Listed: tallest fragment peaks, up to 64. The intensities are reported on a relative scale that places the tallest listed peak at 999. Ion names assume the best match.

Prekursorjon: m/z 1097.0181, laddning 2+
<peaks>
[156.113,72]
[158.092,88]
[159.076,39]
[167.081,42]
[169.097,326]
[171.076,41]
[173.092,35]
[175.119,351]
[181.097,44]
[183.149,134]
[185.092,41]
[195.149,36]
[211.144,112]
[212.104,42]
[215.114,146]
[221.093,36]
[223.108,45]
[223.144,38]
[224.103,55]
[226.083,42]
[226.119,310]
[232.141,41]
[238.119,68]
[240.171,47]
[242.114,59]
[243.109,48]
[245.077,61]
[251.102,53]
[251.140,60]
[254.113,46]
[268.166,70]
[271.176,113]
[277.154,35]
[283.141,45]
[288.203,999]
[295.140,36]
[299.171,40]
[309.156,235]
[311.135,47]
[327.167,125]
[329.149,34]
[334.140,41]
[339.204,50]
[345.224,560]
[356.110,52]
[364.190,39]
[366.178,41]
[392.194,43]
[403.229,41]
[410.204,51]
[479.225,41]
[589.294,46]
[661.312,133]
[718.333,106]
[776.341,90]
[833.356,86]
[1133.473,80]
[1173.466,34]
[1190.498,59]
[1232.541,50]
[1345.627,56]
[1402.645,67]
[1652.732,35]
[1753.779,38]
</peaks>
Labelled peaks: 175.12 -> y1, 288.20 -> y2, 403.23 -> y3, 589.29 -> y4, 718.33 -> y5, 833.36 -> y6, 1190.50 -> y9, 1402.65 -> y11, 1652.73 -> y13, 1753.78 -> y14, 211.14 -> b2, 339.20 -> b4, 158.09 -> y1-NH3, 271.18 -> y2-NH3, 1173.47 -> y9-NH3, 183.15 -> a2, 226.12 -> internal PAG, 327.17 -> internal PAGT, 364.19 -> internal SYL
Best hit: IPAGTTSYLVNQDDEE(+57.02)DLR
Posterior probability: 0.50
Other possibilities: IPAGTTSYLVNQD(+57.02)DEEDLR [0.05]; LPAGTTSYLVNQD(+57.02)DEEDLR [0.05]

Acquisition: Proteins were cut into peptides with trypsin. The data were collected using HCD fragmentation.